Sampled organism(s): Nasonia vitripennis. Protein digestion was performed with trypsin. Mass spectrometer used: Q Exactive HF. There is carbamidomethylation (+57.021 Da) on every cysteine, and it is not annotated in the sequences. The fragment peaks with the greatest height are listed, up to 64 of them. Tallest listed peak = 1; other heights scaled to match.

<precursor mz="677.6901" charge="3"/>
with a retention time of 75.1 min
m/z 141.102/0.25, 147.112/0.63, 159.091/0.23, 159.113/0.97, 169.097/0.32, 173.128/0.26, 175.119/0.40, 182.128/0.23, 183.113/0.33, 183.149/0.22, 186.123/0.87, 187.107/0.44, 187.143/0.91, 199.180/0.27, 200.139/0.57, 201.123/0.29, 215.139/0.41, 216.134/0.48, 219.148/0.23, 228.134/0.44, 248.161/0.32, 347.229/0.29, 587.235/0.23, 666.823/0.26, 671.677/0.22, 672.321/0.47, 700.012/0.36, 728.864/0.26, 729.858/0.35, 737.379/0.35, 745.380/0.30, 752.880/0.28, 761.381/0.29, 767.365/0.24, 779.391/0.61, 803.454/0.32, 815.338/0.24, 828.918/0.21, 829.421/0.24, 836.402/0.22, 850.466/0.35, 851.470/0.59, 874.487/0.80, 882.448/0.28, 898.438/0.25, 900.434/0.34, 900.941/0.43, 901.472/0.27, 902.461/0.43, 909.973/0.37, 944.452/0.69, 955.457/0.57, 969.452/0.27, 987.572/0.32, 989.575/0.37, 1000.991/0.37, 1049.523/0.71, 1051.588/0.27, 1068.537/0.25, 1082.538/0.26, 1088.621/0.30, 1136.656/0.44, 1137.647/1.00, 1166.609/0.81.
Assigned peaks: 175.119 (y1); 761.381 (y6); 898.438 (y7); 955.457 (y8); 1068.537 (y9); 672.321 (y12²⁺); 728.864 (y13²⁺); 779.391 (y14²⁺); 828.918 (y15²⁺); 902.461 (y16²⁺); 228.134 (b2); 186.123 (y3-H2O²⁺); 200.139 (a2); 671.677 (precursor-H2O³⁺); 829.421 (y15²⁺+i)
Candidates: {"QVFVTLSGMLGHQEDITR": "probable, 90%"}
Mods: none | Molecular formula: C88H143N25O28S | Cleavages seen: 10 of 17 | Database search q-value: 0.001 | Protein match: DAD domain-containing protein (A0A7M7M662) | Species: Nasonia vitripennis